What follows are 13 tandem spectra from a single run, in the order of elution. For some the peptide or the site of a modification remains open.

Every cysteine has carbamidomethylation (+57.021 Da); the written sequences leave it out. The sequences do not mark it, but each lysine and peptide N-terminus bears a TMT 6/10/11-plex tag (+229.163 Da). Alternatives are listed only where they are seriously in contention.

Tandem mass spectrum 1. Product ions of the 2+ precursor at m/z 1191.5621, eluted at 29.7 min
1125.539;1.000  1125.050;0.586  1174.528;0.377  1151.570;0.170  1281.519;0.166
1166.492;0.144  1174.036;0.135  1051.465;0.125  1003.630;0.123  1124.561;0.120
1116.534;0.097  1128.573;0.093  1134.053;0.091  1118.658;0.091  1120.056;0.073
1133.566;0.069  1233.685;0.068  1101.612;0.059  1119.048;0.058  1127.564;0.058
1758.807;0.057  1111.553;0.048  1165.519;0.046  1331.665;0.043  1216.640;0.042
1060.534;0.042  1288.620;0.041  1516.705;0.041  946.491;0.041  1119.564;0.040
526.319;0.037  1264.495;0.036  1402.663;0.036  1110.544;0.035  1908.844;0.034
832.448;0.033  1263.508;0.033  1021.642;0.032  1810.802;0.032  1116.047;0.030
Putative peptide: SNYNNNDDDKNS[+79.9663]SK - 45%; else SNYNNNDDDKNSS[+79.9663]K - 45%
The fragments leave the site open.
Identified fragments for the leading candidate:
1125.539;1.000(unassigned)  1125.050;0.586(unassigned)  1174.528;0.377(unassigned)  1151.570;0.170(unassigned)  1281.519;0.166(b9)
1166.492;0.144(b8)  1174.036;0.135(unassigned)  1051.465;0.125(b7)  1003.630;0.123(y5-H3PO4)  1124.561;0.120(unassigned)
1116.534;0.097(unassigned)  1128.573;0.093(unassigned)  1134.053;0.091(unassigned)  1118.658;0.091(y6-H3PO4)  1120.056;0.073(unassigned)
1133.566;0.069(unassigned)  1233.685;0.068(y7-H3PO4)  1101.612;0.059(y5)  1119.048;0.058(unassigned)  1127.564;0.058(unassigned)
1758.807;0.057(unassigned)  1111.553;0.048(unassigned)  1165.519;0.046(unassigned)  1331.665;0.043(y7)  1216.640;0.042(y6)
1060.534;0.042(unassigned)  1288.620;0.041(unassigned)  1516.705;0.041(unassigned)  946.491;0.041(unassigned)  1119.564;0.040(unassigned)
526.319;0.037(unassigned)  1264.495;0.036(b9-NH3)  1402.663;0.036(unassigned)  1110.544;0.035(unassigned)  1908.844;0.034(unassigned)
832.448;0.033(unassigned)  1263.508;0.033(b9-H2O)  1021.642;0.032(unassigned)  1810.802;0.032(unassigned)  1116.047;0.030(unassigned)

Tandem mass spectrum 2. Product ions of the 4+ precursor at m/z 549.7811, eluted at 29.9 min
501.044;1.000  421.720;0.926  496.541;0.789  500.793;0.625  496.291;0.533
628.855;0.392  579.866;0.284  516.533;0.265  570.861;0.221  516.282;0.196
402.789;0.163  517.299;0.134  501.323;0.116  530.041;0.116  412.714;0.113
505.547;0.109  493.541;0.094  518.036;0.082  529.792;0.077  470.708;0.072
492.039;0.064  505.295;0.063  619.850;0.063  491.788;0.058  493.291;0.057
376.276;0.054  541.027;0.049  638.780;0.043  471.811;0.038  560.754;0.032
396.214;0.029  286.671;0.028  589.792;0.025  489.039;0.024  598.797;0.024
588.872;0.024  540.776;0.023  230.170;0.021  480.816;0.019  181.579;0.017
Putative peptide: ARDGGSS[+79.9663]PTSS[+79.9663]AKK - 55%; else ARDGGSS[+79.9663]PTS[+79.9663]SAKK - 25%; else ARDGGSS[+79.9663]PT[+79.9663]SSAKK - 5%
The fragments leave the site open.
Identified fragments for the leading candidate:
501.044;1.000(unassigned)  421.720;0.926(b7-H3PO4 2+)  496.541;0.789(unassigned)  500.793;0.625(unassigned)  496.291;0.533(unassigned)
628.855;0.392(y7 2+)  579.866;0.284(y7-H3PO4 2+)  516.533;0.265(unassigned)  570.861;0.221(unassigned)  516.282;0.196(unassigned)
402.789;0.163(y3 2+)  517.299;0.134(unassigned)  501.323;0.116(unassigned)  530.041;0.116(unassigned)  412.714;0.113(unassigned)
505.547;0.109(unassigned)  493.541;0.094(unassigned)  518.036;0.082(unassigned)  529.792;0.077(unassigned)  470.708;0.072(b7 2+)
492.039;0.064(unassigned)  505.295;0.063(unassigned)  619.850;0.063(y7-H2O 2+)  491.788;0.058(unassigned)  493.291;0.057(unassigned)
376.276;0.054(y1)  541.027;0.049(unassigned)  638.780;0.043(unassigned)  471.811;0.038(unassigned)  560.754;0.032(b9-H2O 2+)
396.214;0.029(unassigned)  286.671;0.028(b3 2+)  589.792;0.025(unassigned)  489.039;0.024(unassigned)  598.797;0.024(unassigned)
588.872;0.024(unassigned)  540.776;0.023(unassigned)  230.170;0.021(intact tag)  480.816;0.019(y5-H3PO4 2+)  181.579;0.017(unassigned)

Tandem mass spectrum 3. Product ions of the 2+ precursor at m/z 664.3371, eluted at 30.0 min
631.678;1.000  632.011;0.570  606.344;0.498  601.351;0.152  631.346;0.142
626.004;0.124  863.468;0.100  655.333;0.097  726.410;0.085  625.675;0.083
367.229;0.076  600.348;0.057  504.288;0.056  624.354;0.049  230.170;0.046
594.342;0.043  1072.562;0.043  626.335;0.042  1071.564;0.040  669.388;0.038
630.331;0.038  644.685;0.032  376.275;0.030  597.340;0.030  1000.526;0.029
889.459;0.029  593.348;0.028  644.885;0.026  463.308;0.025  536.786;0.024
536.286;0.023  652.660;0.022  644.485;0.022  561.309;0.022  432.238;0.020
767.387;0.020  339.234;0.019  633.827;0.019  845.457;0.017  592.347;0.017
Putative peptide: HHGS[+79.9663]HSK - 98%
Identified fragments:
631.678;1.000(unassigned)  632.011;0.570(unassigned)  606.344;0.498(unassigned)  601.351;0.152(unassigned)  631.346;0.142(unassigned)
626.004;0.124(unassigned)  863.468;0.100(y6-H3PO4)  655.333;0.097(p-H2O 2+)  726.410;0.085(y5-H3PO4)  625.675;0.083(unassigned)
367.229;0.076(b1)  600.348;0.057(unassigned)  504.288;0.056(b2)  624.354;0.049(unassigned)  230.170;0.046(intact tag)
594.342;0.043(unassigned)  1072.562;0.043(unassigned)  626.335;0.042(unassigned)  1071.564;0.040(unassigned)  669.388;0.038(y4-H3PO4)
630.331;0.038(b4-H3PO4)  644.685;0.032(unassigned)  376.275;0.030(y1)  597.340;0.030(unassigned)  1000.526;0.029(unassigned)
889.459;0.029(unassigned)  593.348;0.028(unassigned)  644.885;0.026(unassigned)  463.308;0.025(y2)  536.786;0.024(unassigned)
536.286;0.023(unassigned)  652.660;0.022(unassigned)  644.485;0.022(unassigned)  561.309;0.022(b3)  432.238;0.020(y6-H3PO4 2+)
767.387;0.020(b5-H3PO4)  339.234;0.019(a1)  633.827;0.019(unassigned)  845.457;0.017(unassigned)  592.347;0.017(unassigned)

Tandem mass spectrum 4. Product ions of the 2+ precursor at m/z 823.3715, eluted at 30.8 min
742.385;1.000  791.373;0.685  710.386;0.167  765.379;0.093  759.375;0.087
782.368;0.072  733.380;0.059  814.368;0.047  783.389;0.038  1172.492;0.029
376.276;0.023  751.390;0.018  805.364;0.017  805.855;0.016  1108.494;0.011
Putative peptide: M[+15.9949]M[+15.9949]YTNS[+79.9663]NSK - 25%; else M[+15.9949]M[+15.9949]YTNSNS[+79.9663]K - 25%; else M[+15.9949]M[+15.9949]YT[+79.9663]NSNSK - 10%
The fragments leave the site open.
Identified fragments for the leading candidate:
742.385;1.000(unassigned)  791.373;0.685(p-CH4SO 2+)  710.386;0.167(unassigned)  765.379;0.093(unassigned)  759.375;0.087(unassigned)
782.368;0.072(unassigned)  733.380;0.059(unassigned)  814.368;0.047(p-H2O 2+)  783.389;0.038(unassigned)  1172.492;0.029(b8-H3PO4)
376.276;0.023(y1)  751.390;0.018(unassigned)  805.364;0.017(unassigned)  805.855;0.016(unassigned)  1108.494;0.011(unassigned)

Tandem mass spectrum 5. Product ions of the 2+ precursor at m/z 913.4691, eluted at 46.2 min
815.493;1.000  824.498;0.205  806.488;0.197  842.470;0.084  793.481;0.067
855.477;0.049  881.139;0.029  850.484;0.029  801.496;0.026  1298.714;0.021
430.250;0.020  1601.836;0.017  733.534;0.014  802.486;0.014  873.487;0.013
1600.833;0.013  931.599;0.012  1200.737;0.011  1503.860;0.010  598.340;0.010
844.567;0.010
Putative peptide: AES[+79.9663]VTS[+79.9663]EKK - 70%; else AESVT[+79.9663]S[+79.9663]EKK - 10%; else AES[+79.9663]VT[+79.9663]SEKK - 5%
The fragments leave the site open.
Identified fragments for the leading candidate:
815.493;1.000(unassigned)  824.498;0.205(unassigned)  806.488;0.197(unassigned)  842.470;0.084(unassigned)  793.481;0.067(unassigned)
855.477;0.049(unassigned)  881.139;0.029(unassigned)  850.484;0.029(unassigned)  801.496;0.026(unassigned)  1298.714;0.021(y7-H3PO4)
430.250;0.020(b2)  1601.836;0.017(unassigned)  733.534;0.014(y2)  802.486;0.014(unassigned)  873.487;0.013(unassigned)
1600.833;0.013(unassigned)  931.599;0.012(y4-H3PO4)  1200.737;0.011(unassigned)  1503.860;0.010(unassigned)  598.340;0.010(b4-H3PO4)
844.567;0.010(y3-H2O)

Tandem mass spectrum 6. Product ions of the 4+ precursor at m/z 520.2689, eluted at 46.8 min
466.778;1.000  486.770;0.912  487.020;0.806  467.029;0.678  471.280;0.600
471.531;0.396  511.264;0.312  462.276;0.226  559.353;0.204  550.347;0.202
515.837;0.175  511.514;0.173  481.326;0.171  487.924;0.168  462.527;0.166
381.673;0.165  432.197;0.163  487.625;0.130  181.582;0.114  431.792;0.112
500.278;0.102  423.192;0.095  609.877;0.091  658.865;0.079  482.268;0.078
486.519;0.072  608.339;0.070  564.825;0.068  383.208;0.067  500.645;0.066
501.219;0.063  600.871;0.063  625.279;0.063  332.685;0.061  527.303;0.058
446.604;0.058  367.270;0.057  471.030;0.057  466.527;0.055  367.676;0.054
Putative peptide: S[+79.9663]LDHTSS[+79.9663]VEKK - 98%
Identified fragments:
466.778;1.000(unassigned)  486.770;0.912(unassigned)  487.020;0.806(unassigned)  467.029;0.678(unassigned)  471.280;0.600(unassigned)
471.531;0.396(unassigned)  511.264;0.312(unassigned)  462.276;0.226(unassigned)  559.353;0.204(y6-H3PO4 2+)  550.347;0.202(unassigned)
515.837;0.175(y5-H3PO4 2+)  511.514;0.173(unassigned)  481.326;0.171(y4 2+)  487.924;0.168(unassigned)  462.527;0.166(unassigned)
381.673;0.165(b4 2+)  432.197;0.163(b5 2+)  487.625;0.130(unassigned)  181.582;0.114(unassigned)  431.792;0.112(y3 2+)
500.278;0.102(unassigned)  423.192;0.095(b5-H2O 2+)  609.877;0.091(y7-H3PO4 2+)  658.865;0.079(y7 2+)  482.268;0.078(unassigned)
486.519;0.072(unassigned)  608.339;0.070(y6 2+)  564.825;0.068(y5 2+)  383.208;0.067(b5-H3PO4 2+)  500.645;0.066(unassigned)
501.219;0.063(unassigned)  600.871;0.063(unassigned)  625.279;0.063(b3)  332.685;0.061(b4-H3PO4 2+)  527.303;0.058(b3-H3PO4)
446.604;0.058(unassigned)  367.270;0.057(y2 2+)  471.030;0.057(unassigned)  466.527;0.055(unassigned)  367.676;0.054(unassigned)

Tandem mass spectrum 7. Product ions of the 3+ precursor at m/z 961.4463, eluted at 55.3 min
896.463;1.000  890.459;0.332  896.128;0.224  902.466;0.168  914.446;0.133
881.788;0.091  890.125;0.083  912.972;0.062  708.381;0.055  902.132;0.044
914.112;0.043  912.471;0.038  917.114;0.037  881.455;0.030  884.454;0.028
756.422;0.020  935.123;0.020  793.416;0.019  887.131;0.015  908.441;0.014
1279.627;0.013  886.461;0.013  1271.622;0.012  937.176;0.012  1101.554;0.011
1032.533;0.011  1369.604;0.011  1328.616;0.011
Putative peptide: NNNIEEKDTS[+79.9663]S[+79.9663]FEHNEK - 60%; else NNNIEEKDT[+79.9663]SS[+79.9663]FEHNEK - 25%
The fragments leave the site open.
Identified fragments for the leading candidate:
896.463;1.000(unassigned)  890.459;0.332(unassigned)  896.128;0.224(unassigned)  902.466;0.168(unassigned)  914.446;0.133(unassigned)
881.788;0.091(unassigned)  890.125;0.083(unassigned)  912.972;0.062(unassigned)  708.381;0.055(b8 2+)  902.132;0.044(unassigned)
914.112;0.043(unassigned)  912.471;0.038(unassigned)  917.114;0.037(unassigned)  881.455;0.030(unassigned)  884.454;0.028(unassigned)
756.422;0.020(y4)  935.123;0.020(unassigned)  793.416;0.019(b10-H3PO4 2+)  887.131;0.015(unassigned)  908.441;0.014(unassigned)
1279.627;0.013(unassigned)  886.461;0.013(unassigned)  1271.622;0.012(unassigned)  937.176;0.012(unassigned)  1101.554;0.011(y7-H3PO4)
1032.533;0.011(y6)  1369.604;0.011(y9-H3PO4)  1328.616;0.011(unassigned)

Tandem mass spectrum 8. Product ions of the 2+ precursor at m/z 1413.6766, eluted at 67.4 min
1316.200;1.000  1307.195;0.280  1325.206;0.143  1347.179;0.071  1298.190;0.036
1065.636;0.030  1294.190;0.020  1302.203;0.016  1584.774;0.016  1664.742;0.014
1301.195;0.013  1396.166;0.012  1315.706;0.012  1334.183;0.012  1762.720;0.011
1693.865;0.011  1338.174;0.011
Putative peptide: RQQS[+79.9663]NISNS[+79.9663]NQDTLLSTSSK - 15%; else RQQS[+79.9663]NIS[+79.9663]NSNQDTLLSTSSK - 15%; else RQQSNIS[+79.9663]NS[+79.9663]NQDTLLSTSSK - 10%
The fragments leave the site open.
Identified fragments for the leading candidate:
1316.200;1.000(unassigned)  1307.195;0.280(unassigned)  1325.206;0.143(unassigned)  1347.179;0.071(unassigned)  1298.190;0.036(unassigned)
1065.636;0.030(y8)  1294.190;0.020(unassigned)  1302.203;0.016(unassigned)  1584.774;0.016(unassigned)  1664.742;0.014(unassigned)
1301.195;0.013(unassigned)  1396.166;0.012(unassigned)  1315.706;0.012(unassigned)  1334.183;0.012(unassigned)  1762.720;0.011(unassigned)
1693.865;0.011(unassigned)  1338.174;0.011(unassigned)

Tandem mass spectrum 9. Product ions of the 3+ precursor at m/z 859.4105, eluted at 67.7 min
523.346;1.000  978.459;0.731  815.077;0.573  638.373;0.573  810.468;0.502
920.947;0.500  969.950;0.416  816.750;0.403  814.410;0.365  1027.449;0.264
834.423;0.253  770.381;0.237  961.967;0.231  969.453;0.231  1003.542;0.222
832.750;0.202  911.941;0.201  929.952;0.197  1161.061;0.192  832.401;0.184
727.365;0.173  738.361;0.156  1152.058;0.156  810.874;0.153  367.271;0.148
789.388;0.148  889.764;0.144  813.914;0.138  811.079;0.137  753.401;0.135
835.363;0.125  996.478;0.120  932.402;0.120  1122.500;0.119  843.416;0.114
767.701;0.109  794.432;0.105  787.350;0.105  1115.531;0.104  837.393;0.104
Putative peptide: GLSS[+79.9663]YDNNRQEHIDDFK - 85%; else GLS[+79.9663]SYDNNRQEHIDDFK - 5%
The fragments leave the site open.
Identified fragments for the leading candidate:
523.346;1.000(y2)  978.459;0.731(b15-H3PO4 2+)  815.077;0.573(unassigned)  638.373;0.573(y3)  810.468;0.502(unassigned)
920.947;0.500(b14-H3PO4 2+)  969.950;0.416(unassigned)  816.750;0.403(unassigned)  814.410;0.365(y11-NH3 2+)  1027.449;0.264(b15 2+)
834.423;0.253(b6-H3PO4)  770.381;0.237(unassigned)  961.967;0.231(y13 2+)  969.453;0.231(unassigned)  1003.542;0.222(y6)
832.750;0.202(unassigned)  911.941;0.201(unassigned)  929.952;0.197(unassigned)  1161.061;0.192(unassigned)  832.401;0.184(unassigned)
727.365;0.173(unassigned)  738.361;0.156(b11-H3PO4 2+)  1152.058;0.156(unassigned)  810.874;0.153(unassigned)  367.271;0.148(unassigned)
789.388;0.148(unassigned)  889.764;0.144(unassigned)  813.914;0.138(y11-H2O 2+)  811.079;0.137(unassigned)  753.401;0.135(y4)
835.363;0.125(unassigned)  996.478;0.120(y14-H3PO4 2+)  932.402;0.120(b6)  1122.500;0.119(unassigned)  843.416;0.114(unassigned)
767.701;0.109(unassigned)  794.432;0.105(unassigned)  787.350;0.105(b11 2+)  1115.531;0.104(unassigned)  837.393;0.104(unassigned)

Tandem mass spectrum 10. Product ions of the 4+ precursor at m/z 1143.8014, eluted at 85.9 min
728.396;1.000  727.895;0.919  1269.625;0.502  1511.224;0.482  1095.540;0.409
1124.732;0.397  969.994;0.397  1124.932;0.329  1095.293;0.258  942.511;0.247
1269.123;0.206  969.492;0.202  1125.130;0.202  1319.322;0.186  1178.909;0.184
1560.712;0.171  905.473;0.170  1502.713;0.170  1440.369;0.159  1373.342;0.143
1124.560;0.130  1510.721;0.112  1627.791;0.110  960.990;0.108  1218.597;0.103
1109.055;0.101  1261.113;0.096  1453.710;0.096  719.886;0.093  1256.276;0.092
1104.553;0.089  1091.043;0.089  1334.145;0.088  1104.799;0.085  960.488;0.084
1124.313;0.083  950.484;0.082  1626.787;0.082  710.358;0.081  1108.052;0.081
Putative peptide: EYTSINTNNSSSVPLGRGESVDEVAS[+79.9663]DGIARDYSTNTK - 55%
Identified fragments:
728.396;1.000(y11 2+ M+1)  727.895;0.919(y11 2+)  1269.625;0.502(b22 2+ M+1)  1511.224;0.482(unassigned)  1095.540;0.409(unassigned)
1124.732;0.397(unassigned)  969.994;0.397(y16-H3PO4 2+ M+1)  1124.932;0.329(unassigned)  1095.293;0.258(unassigned)  942.511;0.247(y6)
1269.123;0.206(b22 2+)  969.492;0.202(y16-H3PO4 2+)  1125.130;0.202(unassigned)  1319.322;0.186(unassigned)  1178.909;0.184(unassigned)
1560.712;0.171(unassigned)  905.473;0.170(unassigned)  1502.713;0.170(unassigned)  1440.369;0.159(unassigned)  1373.342;0.143(unassigned)
1124.560;0.130(unassigned)  1510.721;0.112(b27-H3PO4 2+)  1627.791;0.110(b13 M+1)  960.990;0.108(unassigned)  1218.597;0.103(unassigned)
1109.055;0.101(unassigned)  1261.113;0.096(unassigned)  1453.710;0.096(unassigned)  719.886;0.093(unassigned)  1256.276;0.092(unassigned)
1104.553;0.089(unassigned)  1091.043;0.089(unassigned)  1334.145;0.088(unassigned)  1104.799;0.085(unassigned)  960.488;0.084(unassigned)
1124.313;0.083(unassigned)  950.484;0.082(unassigned)  1626.787;0.082(b13)  710.358;0.081(b4)  1108.052;0.081(unassigned)

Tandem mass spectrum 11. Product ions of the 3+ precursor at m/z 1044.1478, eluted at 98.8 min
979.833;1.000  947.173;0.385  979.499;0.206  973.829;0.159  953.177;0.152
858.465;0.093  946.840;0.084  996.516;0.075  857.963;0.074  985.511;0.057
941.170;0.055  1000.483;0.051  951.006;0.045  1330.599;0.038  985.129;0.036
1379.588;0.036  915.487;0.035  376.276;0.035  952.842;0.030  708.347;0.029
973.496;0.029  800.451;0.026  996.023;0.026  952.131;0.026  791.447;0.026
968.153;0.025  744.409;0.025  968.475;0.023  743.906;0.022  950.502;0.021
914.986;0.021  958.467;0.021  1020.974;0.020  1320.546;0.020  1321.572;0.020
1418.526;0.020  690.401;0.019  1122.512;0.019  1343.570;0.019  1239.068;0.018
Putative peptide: DHISNFNLDEVESS[+79.9663]AQDETNEAK - 30%; else DHISNFNLDEVES[+79.9663]SAQDETNEAK - 25%
The fragments leave the site open.
Identified fragments for the leading candidate:
979.833;1.000(unassigned)  947.173;0.385(unassigned)  979.499;0.206(unassigned)  973.829;0.159(unassigned)  953.177;0.152(unassigned)
858.465;0.093(unassigned)  946.840;0.084(unassigned)  996.516;0.075(unassigned)  857.963;0.074(unassigned)  985.511;0.057(unassigned)
941.170;0.055(unassigned)  1000.483;0.051(unassigned)  951.006;0.045(unassigned)  1330.599;0.038(unassigned)  985.129;0.036(unassigned)
1379.588;0.036(unassigned)  915.487;0.035(unassigned)  376.276;0.035(y1)  952.842;0.030(unassigned)  708.347;0.029(unassigned)
973.496;0.029(unassigned)  800.451;0.026(unassigned)  996.023;0.026(unassigned)  952.131;0.026(unassigned)  791.447;0.026(y5)
968.153;0.025(unassigned)  744.409;0.025(unassigned)  968.475;0.023(unassigned)  743.906;0.022(unassigned)  950.502;0.021(unassigned)
914.986;0.021(unassigned)  958.467;0.021(unassigned)  1020.974;0.020(unassigned)  1320.546;0.020(unassigned)  1321.572;0.020(unassigned)
1418.526;0.020(unassigned)  690.401;0.019(y4)  1122.512;0.019(unassigned)  1343.570;0.019(unassigned)  1239.068;0.018(unassigned)

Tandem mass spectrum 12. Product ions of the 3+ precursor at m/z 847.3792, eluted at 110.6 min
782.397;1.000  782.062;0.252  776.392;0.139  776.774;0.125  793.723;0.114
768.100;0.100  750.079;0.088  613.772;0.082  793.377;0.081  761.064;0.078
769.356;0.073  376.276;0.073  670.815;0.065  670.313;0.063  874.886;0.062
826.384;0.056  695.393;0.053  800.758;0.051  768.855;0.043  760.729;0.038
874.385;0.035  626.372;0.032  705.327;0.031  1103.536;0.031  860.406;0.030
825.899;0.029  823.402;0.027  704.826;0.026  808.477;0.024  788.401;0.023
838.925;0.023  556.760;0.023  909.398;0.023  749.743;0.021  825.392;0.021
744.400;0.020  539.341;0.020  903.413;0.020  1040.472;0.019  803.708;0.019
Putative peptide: SM[+15.9949]EYFHADIS[+79.9663]QIS[+79.9663]SYK - 90%; else SM[+15.9949]EYFHADIS[+79.9663]QISS[+79.9663]YK - 5%
The fragments leave the site open.
Identified fragments for the leading candidate:
782.397;1.000(unassigned)  782.062;0.252(unassigned)  776.392;0.139(unassigned)  776.774;0.125(unassigned)  793.723;0.114(unassigned)
768.100;0.100(unassigned)  750.079;0.088(unassigned)  613.772;0.082(b8 2+)  793.377;0.081(y4)  761.064;0.078(unassigned)
769.356;0.073(b11-H3PO4 2+ M+1)  376.276;0.073(y1)  670.815;0.065(b9 2+ M+1)  670.313;0.063(b9 2+)  874.886;0.062(b12 2+ M+1)
826.384;0.056(unassigned)  695.393;0.053(y4-H3PO4)  800.758;0.051(unassigned)  768.855;0.043(b11-H3PO4 2+)  760.729;0.038(unassigned)
874.385;0.035(b12 2+)  626.372;0.032(y3)  705.327;0.031(b10-H3PO4 2+ M+1)  1103.536;0.031(y7-H3PO4)  860.406;0.030(unassigned)
825.899;0.029(b12-H3PO4 2+ M+1)  823.402;0.027(unassigned)  704.826;0.026(b10-H3PO4 2+)  808.477;0.024(y5-H3PO4)  788.401;0.023(unassigned)
838.925;0.023(unassigned)  556.760;0.023(unassigned)  909.398;0.023(unassigned)  749.743;0.021(unassigned)  825.392;0.021(b12-H3PO4 2+)
744.400;0.020(unassigned)  539.341;0.020(y2)  903.413;0.020(b5)  1040.472;0.019(b6)  803.708;0.019(unassigned)

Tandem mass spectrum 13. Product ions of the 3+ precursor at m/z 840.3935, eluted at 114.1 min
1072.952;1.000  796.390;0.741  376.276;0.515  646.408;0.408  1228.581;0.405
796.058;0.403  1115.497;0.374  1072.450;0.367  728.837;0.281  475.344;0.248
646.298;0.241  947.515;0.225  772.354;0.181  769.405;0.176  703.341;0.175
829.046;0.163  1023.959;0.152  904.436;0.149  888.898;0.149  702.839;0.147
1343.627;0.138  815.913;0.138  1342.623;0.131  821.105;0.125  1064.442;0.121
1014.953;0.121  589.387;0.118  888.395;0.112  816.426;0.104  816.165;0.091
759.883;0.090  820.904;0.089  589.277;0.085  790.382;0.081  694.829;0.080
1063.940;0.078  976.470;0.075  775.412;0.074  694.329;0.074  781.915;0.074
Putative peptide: TENNS[+79.9663]FLLNNSS[+79.9663]YGNVK - 65%; else T[+79.9663]ENNSFLLNNSS[+79.9663]YGNVK - 15%; else TENNS[+79.9663]FLLNNSSY[+79.9663]GNVK - 10%
The fragments leave the site open.
Identified fragments for the leading candidate:
1072.952;1.000(unassigned)  796.390;0.741(unassigned)  376.276;0.515(y1)  646.408;0.408(y4)  1228.581;0.405(b8)
796.058;0.403(unassigned)  1115.497;0.374(b7)  1072.450;0.367(unassigned)  728.837;0.281(unassigned)  475.344;0.248(y2)
646.298;0.241(y9 2+)  947.515;0.225(unassigned)  772.354;0.181(unassigned)  769.405;0.176(unassigned)  703.341;0.175(y10 2+ M+1)
829.046;0.163(unassigned)  1023.959;0.152(unassigned)  904.436;0.149(b6-H3PO4)  888.898;0.149(unassigned)  702.839;0.147(y10 2+)
1343.627;0.138(b9 M+1)  815.913;0.138(unassigned)  1342.623;0.131(b9)  821.105;0.125(unassigned)  1064.442;0.121(unassigned)
1014.953;0.121(unassigned)  589.387;0.118(y3)  888.395;0.112(unassigned)  816.426;0.104(unassigned)  816.165;0.091(unassigned)
759.883;0.090(unassigned)  820.904;0.089(unassigned)  589.277;0.085(y8 2+)  790.382;0.081(unassigned)  694.829;0.080(y10-NH3 2+ M+1)
1063.940;0.078(unassigned)  976.470;0.075(y6)  775.412;0.074(unassigned)  694.329;0.074(y10-NH3 2+)  781.915;0.074(unassigned)

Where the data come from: The sample originates from Plasmodium falciparum 3D7. Conditions of this sample: strain: 3D7 DiCre PP7-HA:loxP; material: schizonts (saponin-lysed parasite pellet); medium: RPMI 1640 with Albumax II in human erythrocytes; extract: SMOAC phosphopeptide enrichment, basic reversed-phase fractionation; tmt channels: vehicle (DMSO) vs rapamycin-induced PP7 disruption, 5 each; fraction: fraction 4. Proteins were subjected to digestion with trypsin. Measured on Orbitrap Eclipse (CID).